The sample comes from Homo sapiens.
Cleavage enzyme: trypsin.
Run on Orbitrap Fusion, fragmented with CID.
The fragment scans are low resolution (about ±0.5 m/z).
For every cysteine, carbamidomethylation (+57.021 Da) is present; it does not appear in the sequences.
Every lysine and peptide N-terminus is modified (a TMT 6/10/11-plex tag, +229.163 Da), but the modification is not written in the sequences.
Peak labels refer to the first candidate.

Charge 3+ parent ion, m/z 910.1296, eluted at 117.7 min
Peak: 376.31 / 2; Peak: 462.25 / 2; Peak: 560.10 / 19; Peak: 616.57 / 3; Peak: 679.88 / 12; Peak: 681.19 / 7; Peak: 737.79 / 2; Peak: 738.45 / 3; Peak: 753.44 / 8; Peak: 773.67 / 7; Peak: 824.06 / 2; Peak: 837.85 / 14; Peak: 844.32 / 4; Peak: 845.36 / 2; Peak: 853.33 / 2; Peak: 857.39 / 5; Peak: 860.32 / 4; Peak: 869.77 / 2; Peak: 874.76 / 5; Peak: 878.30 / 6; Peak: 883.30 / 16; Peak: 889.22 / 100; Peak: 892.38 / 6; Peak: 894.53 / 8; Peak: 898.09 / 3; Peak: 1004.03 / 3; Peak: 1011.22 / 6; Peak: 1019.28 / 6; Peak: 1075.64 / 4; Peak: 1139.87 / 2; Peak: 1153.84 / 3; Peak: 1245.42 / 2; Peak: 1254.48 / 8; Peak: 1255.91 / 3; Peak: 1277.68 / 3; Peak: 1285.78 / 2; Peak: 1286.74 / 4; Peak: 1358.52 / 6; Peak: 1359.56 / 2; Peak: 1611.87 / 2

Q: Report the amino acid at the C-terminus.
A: R (arginine).

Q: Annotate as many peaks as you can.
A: y10 = 1254.48 | b5²⁺ = 560.10 | b6²⁺ +L = 616.57 | b9²⁺ +ENA = 773.67 | b10²⁺ +Q = 837.85 | b13²⁺ +FSE = 1019.28 | b14²⁺ +I = 1075.64 | b15²⁺ +Q = 1139.87 | b17²⁺ +M(+15.99)E = 1277.68

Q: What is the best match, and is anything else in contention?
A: ETWKDLENAQFSEIQM(+15.99)ER, 99%